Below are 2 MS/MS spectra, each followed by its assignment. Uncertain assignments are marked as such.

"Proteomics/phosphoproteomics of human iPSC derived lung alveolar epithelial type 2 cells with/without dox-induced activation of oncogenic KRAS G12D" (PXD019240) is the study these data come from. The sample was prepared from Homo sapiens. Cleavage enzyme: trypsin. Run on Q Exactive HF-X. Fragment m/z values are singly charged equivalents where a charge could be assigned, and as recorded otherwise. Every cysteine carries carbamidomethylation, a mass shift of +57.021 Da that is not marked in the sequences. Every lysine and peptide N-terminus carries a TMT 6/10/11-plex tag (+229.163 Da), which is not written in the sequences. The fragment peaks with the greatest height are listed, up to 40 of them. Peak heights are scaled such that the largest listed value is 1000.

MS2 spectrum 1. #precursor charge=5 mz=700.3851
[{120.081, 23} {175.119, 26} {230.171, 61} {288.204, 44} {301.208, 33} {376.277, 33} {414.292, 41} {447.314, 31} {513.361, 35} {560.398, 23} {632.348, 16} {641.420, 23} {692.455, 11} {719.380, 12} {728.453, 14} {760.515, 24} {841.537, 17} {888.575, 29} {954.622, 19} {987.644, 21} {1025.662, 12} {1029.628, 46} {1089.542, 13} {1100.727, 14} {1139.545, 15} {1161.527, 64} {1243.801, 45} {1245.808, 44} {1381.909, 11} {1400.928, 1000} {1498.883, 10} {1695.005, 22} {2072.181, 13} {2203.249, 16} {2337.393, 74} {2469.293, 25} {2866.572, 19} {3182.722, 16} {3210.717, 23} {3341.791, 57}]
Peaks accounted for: F immonium (120.081), y1 (175.119), intact tag (230.171), y2 (288.204), b4 (632.348), b5 (719.380), y7 (1029.628), b9 (1161.527), y12 (1498.883), y14 (1695.005), y19 (2337.393), b21 (2469.293), y24 (2866.572), a26 (3182.722), b26 (3210.717)
Proposed sequence: TATESFASDPILYRPVAVALDTKGPEIR + a sodium ion in place of a proton (+21.982 Da) (site open) (40%); alternatively none of these (60%)
Observed mass: 3496.889 Da

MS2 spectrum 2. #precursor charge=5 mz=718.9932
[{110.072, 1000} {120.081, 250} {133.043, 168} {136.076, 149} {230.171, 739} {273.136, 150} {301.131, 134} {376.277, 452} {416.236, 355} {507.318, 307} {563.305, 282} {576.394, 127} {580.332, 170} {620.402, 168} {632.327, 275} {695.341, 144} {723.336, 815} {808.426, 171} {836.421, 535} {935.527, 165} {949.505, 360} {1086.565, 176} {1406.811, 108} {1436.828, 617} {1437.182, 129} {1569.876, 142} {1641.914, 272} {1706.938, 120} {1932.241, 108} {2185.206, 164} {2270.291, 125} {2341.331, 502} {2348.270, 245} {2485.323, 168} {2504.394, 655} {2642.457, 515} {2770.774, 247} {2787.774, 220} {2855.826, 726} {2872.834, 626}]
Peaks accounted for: H immonium (110.072), F immonium (120.081), C(cam) immonium (133.043), Y immonium (136.076), intact tag (230.171), internal HY-28 (273.136), internal HY (301.131), y1 (376.277), b2 (416.236), y2 (507.318), b3 (563.305), y3 (620.402), a4 (695.341), b4 (723.336), a5 (808.426), b5 (836.421), y5 (935.527), b6 (949.505), b7 (1086.565), y9 (1641.914), y13 (2270.291), y14 (2341.331), y15 (2504.394)
Proposed sequence: ADFCIIHYAGKVDYKADEWLMK as its M+1 isotope (99%)
Mods: only the fixed ones
Observed mass: 3589.930 Da (M+1 peak)